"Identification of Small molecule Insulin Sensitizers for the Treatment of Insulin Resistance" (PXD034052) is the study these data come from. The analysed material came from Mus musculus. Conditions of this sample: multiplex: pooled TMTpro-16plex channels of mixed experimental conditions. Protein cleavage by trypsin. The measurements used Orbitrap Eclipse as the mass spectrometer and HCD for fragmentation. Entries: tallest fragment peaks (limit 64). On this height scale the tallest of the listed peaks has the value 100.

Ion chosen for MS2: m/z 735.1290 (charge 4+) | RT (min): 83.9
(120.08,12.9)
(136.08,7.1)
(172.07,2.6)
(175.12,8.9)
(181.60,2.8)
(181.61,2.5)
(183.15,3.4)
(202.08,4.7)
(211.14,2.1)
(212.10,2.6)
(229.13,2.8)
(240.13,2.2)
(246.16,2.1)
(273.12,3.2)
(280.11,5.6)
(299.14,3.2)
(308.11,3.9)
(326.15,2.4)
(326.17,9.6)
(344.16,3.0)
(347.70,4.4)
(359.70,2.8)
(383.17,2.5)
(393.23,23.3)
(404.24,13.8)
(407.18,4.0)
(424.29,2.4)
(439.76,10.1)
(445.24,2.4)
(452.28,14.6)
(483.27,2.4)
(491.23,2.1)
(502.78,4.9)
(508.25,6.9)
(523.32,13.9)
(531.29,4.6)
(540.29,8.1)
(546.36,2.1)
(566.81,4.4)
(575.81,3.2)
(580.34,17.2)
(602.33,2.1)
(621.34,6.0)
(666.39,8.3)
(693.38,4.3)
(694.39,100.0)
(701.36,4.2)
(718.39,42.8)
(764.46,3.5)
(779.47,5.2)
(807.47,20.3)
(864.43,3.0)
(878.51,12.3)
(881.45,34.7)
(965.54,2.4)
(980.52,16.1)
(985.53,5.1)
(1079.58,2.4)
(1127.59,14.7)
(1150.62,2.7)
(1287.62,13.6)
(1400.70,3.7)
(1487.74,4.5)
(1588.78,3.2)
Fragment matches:
175.12  y1 +R
246.16  y2 +A
393.23  y3 +F
508.25  y4 +D
621.34  y5 +L
718.39  y6 +P
359.70  y6 2+
881.45  y7 +Y
980.52  y8 +V
1127.59  y9 +F
1287.62  y10 +C[Carbamidomethyl]
1400.70  y11 +L
1487.74  y12 +S
1588.78  y13 +T
452.28  b1 +[TMTpro]-F
523.32  b2 +A
580.34  b3 +G
694.39  b4 +N
807.47  b5 +L
878.51  b6 +A
965.54  b7 +S
1079.58  b9 +GG
1150.62  b10 +A
229.13  y2-NH3
491.23  y4-NH3
701.36  y6-NH3
864.43  y7-NH3
424.29  a1
666.39  a4
779.47  a5
172.07  int(GN)
183.15  int(PL-CO)
202.08  int(SGG)
211.14  int(PL)
273.12  int(ASGG)
280.11  int(C[Carbamidomethyl]F-CO)
308.11  int(C[Carbamidomethyl]F)
326.17  int(PLD)
407.18  int(C[Carbamidomethyl]FV)
120.08  imm F
136.08  imm Y
ID: [TMTpro]-FAGNLASGGAAGATSLC[Carbamidomethyl]FVYPLDFAR [high]
Modified residues: a TMTpro tag on the N-terminus and carbamidomethylation on C17 | Molecular formula: C127[13C]7H202N32[15N]2O38S | Calculated monoisotopic mass: 2936.4816 Da | Error: +1.8 ppm | Share of listed intensity explained: 83% | Backbone bonds with an ion: 22 of 25 | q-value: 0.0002 | Specificity: one end was not made by the enzyme | Residues the ladder does not order: A11-A13